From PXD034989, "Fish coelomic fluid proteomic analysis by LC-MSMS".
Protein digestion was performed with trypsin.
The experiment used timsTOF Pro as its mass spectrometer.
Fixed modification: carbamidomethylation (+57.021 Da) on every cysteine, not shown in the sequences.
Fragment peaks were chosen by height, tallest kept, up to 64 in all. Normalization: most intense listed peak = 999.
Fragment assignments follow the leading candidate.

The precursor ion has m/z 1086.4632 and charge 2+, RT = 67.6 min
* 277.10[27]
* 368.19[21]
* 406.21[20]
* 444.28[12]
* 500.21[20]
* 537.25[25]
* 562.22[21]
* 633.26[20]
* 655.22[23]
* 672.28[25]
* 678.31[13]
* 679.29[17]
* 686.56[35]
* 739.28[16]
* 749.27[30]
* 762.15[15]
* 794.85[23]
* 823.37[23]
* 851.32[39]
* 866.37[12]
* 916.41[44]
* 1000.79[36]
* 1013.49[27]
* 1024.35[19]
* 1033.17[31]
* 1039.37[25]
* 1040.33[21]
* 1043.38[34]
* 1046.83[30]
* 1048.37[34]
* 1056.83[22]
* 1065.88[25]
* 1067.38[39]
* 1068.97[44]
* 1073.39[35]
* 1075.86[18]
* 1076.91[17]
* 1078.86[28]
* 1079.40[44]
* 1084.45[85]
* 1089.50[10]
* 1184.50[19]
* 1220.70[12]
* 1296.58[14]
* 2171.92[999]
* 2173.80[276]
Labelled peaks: 562.22 [b5], 633.26 [b6], 823.37 [y7], 1084.45 [y9], 1296.58 [y11]
Peptide call: M(+15.99)AVDEADQLVTCSMDDTVR
Reliability: 90%
Other candidates: n/a
Modifications: oxidation on M1 | Mass error: -2.9 ppm | Backbone bonds with an ion: 5 of 18 | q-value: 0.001 | Neutral mass: 2170.912 Da